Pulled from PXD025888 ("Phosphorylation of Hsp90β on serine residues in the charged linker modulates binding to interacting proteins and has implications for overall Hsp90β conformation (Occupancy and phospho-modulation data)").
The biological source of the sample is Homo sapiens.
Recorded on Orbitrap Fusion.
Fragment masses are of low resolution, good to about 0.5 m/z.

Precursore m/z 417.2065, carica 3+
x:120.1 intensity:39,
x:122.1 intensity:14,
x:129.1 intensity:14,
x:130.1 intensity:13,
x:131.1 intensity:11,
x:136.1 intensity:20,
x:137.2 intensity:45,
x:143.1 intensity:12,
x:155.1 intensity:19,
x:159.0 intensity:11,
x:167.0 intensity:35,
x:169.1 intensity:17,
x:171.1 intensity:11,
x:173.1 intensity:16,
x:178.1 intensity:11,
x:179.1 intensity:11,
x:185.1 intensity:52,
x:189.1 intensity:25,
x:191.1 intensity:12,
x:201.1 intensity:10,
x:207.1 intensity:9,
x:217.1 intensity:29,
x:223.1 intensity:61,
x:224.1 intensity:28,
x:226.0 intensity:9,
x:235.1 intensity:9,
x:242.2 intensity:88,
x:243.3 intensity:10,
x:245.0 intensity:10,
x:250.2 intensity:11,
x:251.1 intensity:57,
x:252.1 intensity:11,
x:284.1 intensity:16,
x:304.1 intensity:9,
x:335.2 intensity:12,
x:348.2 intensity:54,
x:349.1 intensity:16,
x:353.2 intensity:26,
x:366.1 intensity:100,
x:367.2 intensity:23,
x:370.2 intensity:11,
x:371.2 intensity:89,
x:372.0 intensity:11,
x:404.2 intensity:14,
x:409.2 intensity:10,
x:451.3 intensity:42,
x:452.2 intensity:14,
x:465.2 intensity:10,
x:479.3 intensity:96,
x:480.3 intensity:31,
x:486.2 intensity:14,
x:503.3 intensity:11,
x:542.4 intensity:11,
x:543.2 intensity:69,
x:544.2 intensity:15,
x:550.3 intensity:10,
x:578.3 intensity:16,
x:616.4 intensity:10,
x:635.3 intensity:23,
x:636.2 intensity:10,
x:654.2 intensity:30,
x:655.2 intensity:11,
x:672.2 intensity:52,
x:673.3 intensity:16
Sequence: HIDLVEGDEGR(+10) - 0.99
Modified residues: a heavy SILAC label on R11; Molecular formula: C45[13C]6H82N12[15N]4O20; Theoretical neutral mass: 1248.5974 Da; Precursor mass error: +0.2 ppm; Share of listed intensity explained: 56%; Bonds covered: 9 of 10; Source protein: Hexokinase-1 (HK1, P19367); Protein positions: 244-254; Taxon: Homo sapiens; Observed mass: 1248.598 Da; Order not fixed by the main ion series: H1-I2
Explained peaks:
167.0 → y1-H2O
185.1 → y1
223.1 → a2
242.2 → y2
251.1 → b2
348.2 → b3-H2O
353.2 → y3-H2O
366.1 → b3
367.2 → b3 isotope
371.2 → y3
372.0 → y3 isotope
479.3 → b4
480.3 → b4 isotope
486.2 → y4
543.2 → y5
544.2 → y5 isotope
578.3 → b5
672.2 → y6
673.3 → y6 isotope